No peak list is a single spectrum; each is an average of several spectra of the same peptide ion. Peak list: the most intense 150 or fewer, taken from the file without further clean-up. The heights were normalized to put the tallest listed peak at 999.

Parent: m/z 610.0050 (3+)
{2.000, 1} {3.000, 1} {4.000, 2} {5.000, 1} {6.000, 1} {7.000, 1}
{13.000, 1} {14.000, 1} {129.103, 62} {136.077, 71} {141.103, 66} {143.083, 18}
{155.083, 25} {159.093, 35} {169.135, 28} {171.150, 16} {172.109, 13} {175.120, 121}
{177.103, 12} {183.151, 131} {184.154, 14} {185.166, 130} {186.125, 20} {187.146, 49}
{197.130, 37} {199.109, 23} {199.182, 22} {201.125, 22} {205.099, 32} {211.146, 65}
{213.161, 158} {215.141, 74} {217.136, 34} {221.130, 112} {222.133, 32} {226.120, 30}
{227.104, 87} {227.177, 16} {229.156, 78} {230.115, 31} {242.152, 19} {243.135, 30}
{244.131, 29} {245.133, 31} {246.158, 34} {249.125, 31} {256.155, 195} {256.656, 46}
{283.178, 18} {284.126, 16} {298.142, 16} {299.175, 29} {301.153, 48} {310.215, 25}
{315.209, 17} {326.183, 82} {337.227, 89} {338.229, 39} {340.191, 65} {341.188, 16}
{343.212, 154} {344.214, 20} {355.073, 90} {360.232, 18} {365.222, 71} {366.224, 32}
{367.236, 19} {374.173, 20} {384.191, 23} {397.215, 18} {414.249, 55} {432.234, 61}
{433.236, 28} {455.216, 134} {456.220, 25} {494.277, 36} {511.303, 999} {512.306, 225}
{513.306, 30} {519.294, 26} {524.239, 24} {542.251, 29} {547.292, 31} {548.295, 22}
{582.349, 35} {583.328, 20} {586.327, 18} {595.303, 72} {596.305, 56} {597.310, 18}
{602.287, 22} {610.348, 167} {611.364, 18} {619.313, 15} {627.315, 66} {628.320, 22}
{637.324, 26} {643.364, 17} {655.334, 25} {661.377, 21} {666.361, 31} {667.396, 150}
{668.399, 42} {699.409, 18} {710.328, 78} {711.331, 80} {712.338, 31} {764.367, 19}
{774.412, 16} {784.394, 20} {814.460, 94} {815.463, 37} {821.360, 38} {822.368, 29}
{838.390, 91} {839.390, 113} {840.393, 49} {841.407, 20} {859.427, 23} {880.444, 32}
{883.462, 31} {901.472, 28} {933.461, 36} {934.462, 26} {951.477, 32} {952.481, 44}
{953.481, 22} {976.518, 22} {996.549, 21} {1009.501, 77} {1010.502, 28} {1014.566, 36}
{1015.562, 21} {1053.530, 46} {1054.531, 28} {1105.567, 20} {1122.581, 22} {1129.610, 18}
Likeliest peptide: VLFPEIDSLFGVPAPAR
ID confidence: almost certain
Modified residues: none; Calculated mass: 1826.9931 Da; Share of listed intensity explained: 51%
Annotated peaks: 511.30 = y5, 512.31 = y5 iso1, 256.16 = y5++, 213.16 = b2, 343.21 = y3, 667.40 = y7, 455.22 = internal PEID, 185.17 = a2, 175.12 = y1, 227.10 = internal PE, 326.18 = y3-NH3, 215.14 = internal EI-CO, 365.22 = internal VPAP, 340.19 = internal PEI, 414.25 = y4, 256.66 = y5++ iso1, 668.40 = y7 iso1, 197.13 = internal VP, 494.28 = y5-NH3, 1014.57 = b9, 246.16 = y2, 217.14 = internal FP-CO, 366.22 = internal VPAP iso1, 205.10 = internal FG, 245.13 = internal FP, 883.46 = b8-H2O, 243.14 = internal EI, 513.31 = y5 iso2, 542.25 = internal PEIDS, 169.14 = internal VP-CO, 901.47 = b8, 655.33 = internal PEIDSL, 456.22 = internal PEID iso1, 199.11 = internal PE-CO, 201.13 = internal SL, 996.55 = b9-H2O, 1015.56 = b9 iso1, 344.21 = y3 iso1, 374.17 = internal FPE, 360.23 = b3, 586.33 = b5, 699.41 = b6, 1129.61 = y11, 341.19 = internal PEI iso1, 172.11 = y3++, 177.10 = internal FG-CO

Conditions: Origin (species): Escherichia coli. These are HCD spectra.